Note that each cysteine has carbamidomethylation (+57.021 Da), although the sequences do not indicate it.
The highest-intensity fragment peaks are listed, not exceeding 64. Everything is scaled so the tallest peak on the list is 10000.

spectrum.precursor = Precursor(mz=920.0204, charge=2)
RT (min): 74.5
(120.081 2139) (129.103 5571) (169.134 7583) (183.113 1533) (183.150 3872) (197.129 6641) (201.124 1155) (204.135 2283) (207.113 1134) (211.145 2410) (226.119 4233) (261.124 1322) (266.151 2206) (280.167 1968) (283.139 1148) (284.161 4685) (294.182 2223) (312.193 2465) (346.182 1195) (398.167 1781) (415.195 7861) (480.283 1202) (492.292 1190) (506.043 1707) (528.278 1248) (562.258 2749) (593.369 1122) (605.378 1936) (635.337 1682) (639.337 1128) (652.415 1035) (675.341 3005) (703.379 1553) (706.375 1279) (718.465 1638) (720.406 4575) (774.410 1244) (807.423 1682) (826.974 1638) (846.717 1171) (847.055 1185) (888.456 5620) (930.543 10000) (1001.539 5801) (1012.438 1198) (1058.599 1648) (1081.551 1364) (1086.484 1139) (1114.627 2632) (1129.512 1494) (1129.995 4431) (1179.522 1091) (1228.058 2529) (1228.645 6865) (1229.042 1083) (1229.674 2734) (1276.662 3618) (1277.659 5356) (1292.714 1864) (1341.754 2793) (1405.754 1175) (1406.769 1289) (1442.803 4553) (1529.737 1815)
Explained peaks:
| m/z | ion |
|---|---|
| 346.182 | y3 +NGR |
| 562.258 | y5 +SE |
| 675.341 | y6 +L |
| 774.410 | y7 +V |
| 888.456 | y8 +N |
| 1001.539 | y9 +I |
| 1114.627 | y10 +L |
| 1341.754 | y12 +IN |
| 1442.803 | y13 +T |
| 826.974 | y15^2+ +PI |
| 284.161 | b3 +VSP |
| 266.151 | b3-H2O |
| 480.283 | b5-H2O |
| 593.369 | b6-H2O |
| 294.182 | int PIT-H2O |
| 312.193 | int PIT |
Proposed sequence: VSPITINLINVLSENGR (99%)
Modifications: none; Formula: C80H139N23O26; Monoisotopic mass: 1838.0262 Da; Mass error: +0.0 ppm; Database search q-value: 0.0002; Neutral mass: 1838.026 Da; Residues the ladder does not order: V1-S2, I6-N7, S13-E14, N15-R17

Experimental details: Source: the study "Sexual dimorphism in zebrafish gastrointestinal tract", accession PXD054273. The sample was obtained from Danio rerio. Conditions of this sample: material: gastrointestinal tract. Proteins were digested with trypsin. The peptide ions were fragmented by HCD; the mass spectrometer was Q Exactive HF.